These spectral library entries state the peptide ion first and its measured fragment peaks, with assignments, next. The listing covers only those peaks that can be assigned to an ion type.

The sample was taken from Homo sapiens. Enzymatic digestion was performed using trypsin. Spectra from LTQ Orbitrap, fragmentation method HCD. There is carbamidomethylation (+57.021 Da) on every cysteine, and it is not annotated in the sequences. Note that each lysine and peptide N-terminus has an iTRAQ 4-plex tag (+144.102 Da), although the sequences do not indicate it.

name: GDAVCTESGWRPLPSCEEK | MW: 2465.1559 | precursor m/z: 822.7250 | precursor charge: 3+
#Ion m/z,rel_int,label
145.108,123,cleaved tag
174.134,83,a1
202.130,139,b1
291.214,479,y1
317.156,999,b2
360.200,49,a3
388.194,529,b3
402.246,259,y2-H2O
420.257,148,y2
459.267,287,a4
487.263,402,b4
531.288,49,y3-H2O
682.313,48,b11++
709.323,46,y4
795.397,89,y12++
795.897,158,y12++ iso1
893.410,46,y6
How sure: very strong

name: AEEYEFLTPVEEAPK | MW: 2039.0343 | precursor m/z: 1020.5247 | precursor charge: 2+
#Ion m/z,rel_int,label
120.080,57,F immonium
136.075,45,Y immonium
145.109,108,cleaved tag
169.133,56,int. PV-CO
197.128,46,int. PV
216.146,31,b1
291.215,298,y1
345.190,85,b2
370.257,105,y2-H2O
388.268,999,y2
446.237,51,a3
459.306,160,y3
474.232,403,b3
609.301,55,a4
637.296,139,b4
717.391,47,y5
738.342,26,a5
766.339,181,b5
913.405,48,b6
913.514,36,y7
How sure: very strong